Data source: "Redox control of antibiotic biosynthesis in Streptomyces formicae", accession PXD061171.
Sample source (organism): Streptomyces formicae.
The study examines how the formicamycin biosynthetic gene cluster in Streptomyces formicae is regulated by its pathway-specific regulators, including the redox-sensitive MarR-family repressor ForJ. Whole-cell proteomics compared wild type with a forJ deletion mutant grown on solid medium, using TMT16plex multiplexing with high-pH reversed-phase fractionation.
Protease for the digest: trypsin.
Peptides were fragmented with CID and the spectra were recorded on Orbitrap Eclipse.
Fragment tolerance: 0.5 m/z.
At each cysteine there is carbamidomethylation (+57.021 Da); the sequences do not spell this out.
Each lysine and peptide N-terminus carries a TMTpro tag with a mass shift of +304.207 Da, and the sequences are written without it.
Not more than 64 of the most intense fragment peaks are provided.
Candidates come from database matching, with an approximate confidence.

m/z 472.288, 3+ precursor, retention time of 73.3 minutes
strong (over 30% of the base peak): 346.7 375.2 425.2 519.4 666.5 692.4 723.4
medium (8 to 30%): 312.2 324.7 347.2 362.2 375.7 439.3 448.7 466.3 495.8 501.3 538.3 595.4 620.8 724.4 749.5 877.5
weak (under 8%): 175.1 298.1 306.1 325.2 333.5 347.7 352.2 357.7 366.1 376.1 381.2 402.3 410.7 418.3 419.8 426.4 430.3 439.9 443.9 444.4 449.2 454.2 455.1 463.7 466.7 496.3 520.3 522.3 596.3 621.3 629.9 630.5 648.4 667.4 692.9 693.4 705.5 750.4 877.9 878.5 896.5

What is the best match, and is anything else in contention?
* ITFGPGLLHR | 0.99

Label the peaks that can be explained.
y1 (175.1), y2 (312.2), y3 (425.2), y4 (538.3), y5 (595.4), y5^2+ (298.1), y6 (692.4), y6^2+ (346.7), y7 (749.5), y7^2+ (375.2), y8 (896.5), y8^2+ (448.7), b1 (418.3), b2 (519.4), b3 (666.5), b4 (723.4), b4^2+ (362.2), b6 (877.5), b6^2+ (439.3), b7^2+ (495.8), b9^2+ (620.8), b2-H2O (501.3), b3-H2O (648.4), p-H2O^3+ (466.3), y3 isotope (426.4), y5 isotope (596.3), b3 isotope (667.4), b4 isotope (724.4), y7 isotope (750.4)

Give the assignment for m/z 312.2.
m/z 312.2 is assigned as y2, that is, the last 2 residues (HR), charge 1+.